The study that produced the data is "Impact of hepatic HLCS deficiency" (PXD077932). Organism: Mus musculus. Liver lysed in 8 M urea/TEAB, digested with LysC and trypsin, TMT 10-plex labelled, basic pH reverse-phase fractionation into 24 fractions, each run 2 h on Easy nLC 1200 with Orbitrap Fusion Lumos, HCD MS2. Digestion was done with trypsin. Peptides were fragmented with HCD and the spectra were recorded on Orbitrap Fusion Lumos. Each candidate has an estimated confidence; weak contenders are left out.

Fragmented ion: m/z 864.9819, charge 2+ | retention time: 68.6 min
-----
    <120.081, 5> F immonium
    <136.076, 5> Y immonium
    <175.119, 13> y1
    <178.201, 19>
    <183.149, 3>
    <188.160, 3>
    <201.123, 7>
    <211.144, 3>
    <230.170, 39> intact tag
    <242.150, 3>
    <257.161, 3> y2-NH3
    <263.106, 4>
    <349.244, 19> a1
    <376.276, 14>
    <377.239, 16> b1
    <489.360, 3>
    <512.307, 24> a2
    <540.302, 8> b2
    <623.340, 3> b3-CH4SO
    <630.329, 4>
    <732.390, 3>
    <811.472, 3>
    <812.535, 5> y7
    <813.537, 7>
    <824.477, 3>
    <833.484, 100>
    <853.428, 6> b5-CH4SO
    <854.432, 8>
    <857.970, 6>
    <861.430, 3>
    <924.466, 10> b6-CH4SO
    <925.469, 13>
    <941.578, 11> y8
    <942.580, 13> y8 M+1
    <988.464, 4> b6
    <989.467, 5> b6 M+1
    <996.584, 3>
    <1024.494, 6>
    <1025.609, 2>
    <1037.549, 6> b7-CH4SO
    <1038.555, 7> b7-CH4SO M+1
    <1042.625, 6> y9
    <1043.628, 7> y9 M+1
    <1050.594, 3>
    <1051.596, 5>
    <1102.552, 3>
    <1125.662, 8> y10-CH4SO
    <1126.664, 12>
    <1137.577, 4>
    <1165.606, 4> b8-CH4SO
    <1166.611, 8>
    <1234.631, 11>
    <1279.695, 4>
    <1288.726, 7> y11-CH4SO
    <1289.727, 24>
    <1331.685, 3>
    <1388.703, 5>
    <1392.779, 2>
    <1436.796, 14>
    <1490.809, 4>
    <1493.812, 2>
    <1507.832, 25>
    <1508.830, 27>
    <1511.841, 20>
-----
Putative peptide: [+229.1629]-FYM[+15.9949]TEAIQLIVR - 0.99
PTMs: a TMT 6/10/11-plex tag on the N-terminus and oxidation on M3; Bond coverage: 7 of 11; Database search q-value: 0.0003; From protein: Phosphoglucomutase-1 (Pgm1, Q9D0F9); Location: 65-76; Species: Mus musculus